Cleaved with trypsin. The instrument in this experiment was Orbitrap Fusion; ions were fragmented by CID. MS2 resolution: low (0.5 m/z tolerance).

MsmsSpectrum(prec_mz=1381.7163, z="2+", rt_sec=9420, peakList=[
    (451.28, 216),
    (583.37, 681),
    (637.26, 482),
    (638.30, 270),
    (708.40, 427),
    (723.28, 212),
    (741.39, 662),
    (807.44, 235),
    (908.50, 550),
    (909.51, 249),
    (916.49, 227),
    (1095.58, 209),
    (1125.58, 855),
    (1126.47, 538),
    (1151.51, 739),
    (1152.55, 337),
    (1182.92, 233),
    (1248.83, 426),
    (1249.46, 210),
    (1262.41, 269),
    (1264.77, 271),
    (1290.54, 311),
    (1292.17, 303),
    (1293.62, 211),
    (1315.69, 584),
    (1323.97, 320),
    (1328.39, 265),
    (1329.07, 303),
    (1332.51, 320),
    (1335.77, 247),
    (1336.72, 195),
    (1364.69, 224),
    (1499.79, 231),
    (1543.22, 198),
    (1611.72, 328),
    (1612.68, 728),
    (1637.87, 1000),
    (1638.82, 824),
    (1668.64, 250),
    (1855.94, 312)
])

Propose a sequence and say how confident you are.
- (+304.21)-YDSAPATDGSGTALGWTVAWK(+304.21) - 99%

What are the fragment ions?
451.28: y1, 583.37: b2, 637.26: y2, 708.40: y3, 723.28: b4-H2O, 741.39: b4, 807.44: y4, 908.50: y5, 1125.58: b8, 1126.47: b8 isotope, 1151.51: y7, 1152.55: y7 isotope, 1264.77: y8, 1335.77: y9, 1336.72: y9 isotope, 1611.72: b14, 1637.87: y13, 1638.82: y13 isotope, 1668.64: b15

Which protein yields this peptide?
Streptavidin (P22629, Streptomyces avidinii), residues 84 to 104.